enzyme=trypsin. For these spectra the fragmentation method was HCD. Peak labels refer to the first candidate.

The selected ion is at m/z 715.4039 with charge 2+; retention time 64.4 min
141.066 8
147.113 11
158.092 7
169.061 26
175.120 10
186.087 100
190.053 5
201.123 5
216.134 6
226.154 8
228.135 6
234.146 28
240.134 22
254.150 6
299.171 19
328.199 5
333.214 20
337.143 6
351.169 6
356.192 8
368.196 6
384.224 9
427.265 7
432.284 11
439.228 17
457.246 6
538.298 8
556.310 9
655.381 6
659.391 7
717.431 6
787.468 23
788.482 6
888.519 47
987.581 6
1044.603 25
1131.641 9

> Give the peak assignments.
- 147.113: y1
- 158.092: a2
- 169.061: b2-17
- 186.087: b2
- 201.123: LS internal
- 216.134: y2-18
- 228.135: NL internal
- 234.146: y2
- 299.171: b3
- 333.214: y3
- 368.196: b4-18
- 432.284: y4
- 787.468: y9
- 888.519: y10
- 987.581: y11
- 1044.603: y12
- 1131.641: y13

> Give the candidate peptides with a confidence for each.
ANLSGVTAGGGLVVSK
Probability: 0.99

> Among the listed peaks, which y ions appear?
y1, y2, y3, y4, y9, y10, y11, y12 and y13.

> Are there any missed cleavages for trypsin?
No missed sites.

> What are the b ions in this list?
b2 and b3.